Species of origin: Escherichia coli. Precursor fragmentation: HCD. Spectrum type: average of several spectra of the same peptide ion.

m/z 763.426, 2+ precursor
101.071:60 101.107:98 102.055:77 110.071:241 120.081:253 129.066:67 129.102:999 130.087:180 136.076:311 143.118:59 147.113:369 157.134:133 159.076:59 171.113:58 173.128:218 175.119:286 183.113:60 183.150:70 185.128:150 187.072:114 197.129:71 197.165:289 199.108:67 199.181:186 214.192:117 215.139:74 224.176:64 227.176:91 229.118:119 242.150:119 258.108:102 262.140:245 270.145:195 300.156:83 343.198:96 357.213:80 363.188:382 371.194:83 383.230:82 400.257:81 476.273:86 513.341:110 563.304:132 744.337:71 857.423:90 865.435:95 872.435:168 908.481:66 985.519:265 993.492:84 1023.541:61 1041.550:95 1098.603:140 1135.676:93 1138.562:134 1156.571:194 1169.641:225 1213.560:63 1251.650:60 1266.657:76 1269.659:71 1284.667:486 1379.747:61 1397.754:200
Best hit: KIDAIISSLSITDK and a sodium ion in place of a proton (+21.982 Da), position not fixed by the fragments 0.99
From protein: Lysine/arginine/ornithine-binding periplasmic protein (argT, P09551)
Position in protein: 85-98
Species: Escherichia coli
Labelled peaks:
| m/z | ion |
|---|---|
| 147.113 | y1 |
| 262.140 | y2 |
| 363.188 | y3 |
| 476.273 | y4 |
| 1284.667 | y12 |
| 1397.754 | y13 |
| 1379.747 | b13 |
| 129.102 | y1-H2O |
| 130.087 | y1-NH3 |
| 1266.657 | y12-H2O |
| 224.176 | b2-H2O |
| 101.107 | a1 |
| 214.192 | a2 |